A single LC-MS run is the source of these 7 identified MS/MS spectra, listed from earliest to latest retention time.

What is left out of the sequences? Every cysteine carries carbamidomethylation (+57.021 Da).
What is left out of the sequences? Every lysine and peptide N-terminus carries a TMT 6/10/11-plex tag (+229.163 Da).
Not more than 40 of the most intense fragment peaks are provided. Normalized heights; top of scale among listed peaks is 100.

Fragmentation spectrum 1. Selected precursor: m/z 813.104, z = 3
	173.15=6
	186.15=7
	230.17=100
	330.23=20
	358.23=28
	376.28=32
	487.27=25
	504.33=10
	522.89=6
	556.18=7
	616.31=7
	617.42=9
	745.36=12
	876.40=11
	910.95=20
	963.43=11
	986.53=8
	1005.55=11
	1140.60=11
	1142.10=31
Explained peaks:
- y1, 376.28
- y2, 504.33
- y3, 617.42
- b1, 358.23
- b2, 487.27
- b3, 616.31
- b4, 745.36
- b5, 876.40
- b6, 963.43
- b11^2+, 910.95
- y6-18, 986.53
- a1, 330.23
- whole tag, 230.17
What it could be:
#1 QEEEMSLKEEELQK [99%]
Calculated monoisotopic mass: 2436.3026 Da
Neutral mass: 2436.290 Da

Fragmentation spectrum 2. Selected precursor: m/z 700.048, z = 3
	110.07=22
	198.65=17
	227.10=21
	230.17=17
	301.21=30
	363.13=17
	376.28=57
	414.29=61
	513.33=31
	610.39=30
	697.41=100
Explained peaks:
- y1, 376.28
- y2, 513.33
- y3, 610.39
- b1, 301.21
- b2, 414.29
- b5, 697.41
- int(PE), 227.10
- imm H, 110.07
- whole tag, 230.17
What it could be:
#1 ALPADITGMPEYPHK [90%]
Calculated monoisotopic mass: 2097.1334 Da
Neutral mass: 2097.122 Da

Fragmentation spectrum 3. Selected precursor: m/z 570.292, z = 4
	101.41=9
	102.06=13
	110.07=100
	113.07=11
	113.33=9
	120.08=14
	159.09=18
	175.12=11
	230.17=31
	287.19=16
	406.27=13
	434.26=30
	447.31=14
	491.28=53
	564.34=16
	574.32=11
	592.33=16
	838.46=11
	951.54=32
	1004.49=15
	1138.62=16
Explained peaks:
- y1, 175.12
- y7, 838.46
- y8, 951.54
- b1, 287.19
- b2, 434.26
- b3, 491.28
- b4, 592.33
- b8, 1004.49
- b4-18, 574.32
- a2, 406.27
- a4, 564.34
- imm E, 102.06
- imm H, 110.07
- imm F, 120.08
- imm W, 159.09
- whole tag, 230.17
What it could be:
#1 GFGTPEGEHWLGLENIHR [90%]
Calculated monoisotopic mass: 2277.1494 Da
Neutral mass: 2277.139 Da

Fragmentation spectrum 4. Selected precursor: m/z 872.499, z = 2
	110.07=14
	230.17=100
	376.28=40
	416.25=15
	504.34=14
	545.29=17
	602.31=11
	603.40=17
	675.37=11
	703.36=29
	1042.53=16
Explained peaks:
- y1, 376.28
- y2, 504.34
- y3, 603.40
- b1, 416.25
- b2, 545.29
- b3, 602.31
- b4, 703.36
- b7, 1042.53
- a4, 675.37
- whole tag, 230.17
What it could be:
#1 WEGTPLEVVQK [99%]
Calculated monoisotopic mass: 1742.9973 Da
Neutral mass: 1742.983 Da

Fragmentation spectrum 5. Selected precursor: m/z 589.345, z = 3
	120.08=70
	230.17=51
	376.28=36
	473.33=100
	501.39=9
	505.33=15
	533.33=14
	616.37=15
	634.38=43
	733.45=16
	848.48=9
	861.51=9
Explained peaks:
- y1, 376.28
- y2, 473.33
- b3, 533.33
- b4, 634.38
- b5, 733.45
- b6, 848.48
- b4-18, 616.37
- a3, 505.33
- imm F, 120.08
- whole tag, 230.17
What it could be:
#1 FGVTVDGQFLPK [99%]
Calculated monoisotopic mass: 1765.0180 Da
Neutral mass: 1765.013 Da

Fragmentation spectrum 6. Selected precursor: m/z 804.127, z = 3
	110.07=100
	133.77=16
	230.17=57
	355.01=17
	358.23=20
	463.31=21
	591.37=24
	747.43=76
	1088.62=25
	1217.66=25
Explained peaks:
- y2, 463.31
- y3, 591.37
- b1, 358.23
- b4, 747.43
- b7, 1088.62
- b8, 1217.66
- imm H, 110.07
- whole tag, 230.17
What it could be:
#1 QIFEILDEPGHVLVQSK [90%]
Calculated monoisotopic mass: 2409.3673 Da
Neutral mass: 2409.359 Da

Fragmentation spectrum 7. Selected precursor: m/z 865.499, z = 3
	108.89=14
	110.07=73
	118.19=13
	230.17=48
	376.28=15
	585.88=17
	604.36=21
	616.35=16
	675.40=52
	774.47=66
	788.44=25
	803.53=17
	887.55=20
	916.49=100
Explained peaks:
- y1, 376.28
- y3, 604.36
- y4, 675.40
- y5, 774.47
- y6, 887.55
- b4, 616.35
- b6, 788.44
- b7, 916.49
- imm H, 110.07
- whole tag, 230.17
What it could be:
#1 ISDATAQIVEVLTHLVANNK [90%]
Calculated monoisotopic mass: 2593.4845 Da
Neutral mass: 2593.475 Da

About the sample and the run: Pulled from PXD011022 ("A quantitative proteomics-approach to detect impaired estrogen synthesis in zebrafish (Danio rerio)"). The sample was taken from Danio rerio. Sample conditions: material: testis; time: 21 days exposure. Proteins were cut into peptides with trypsin. The measurements were made on Q Exactive.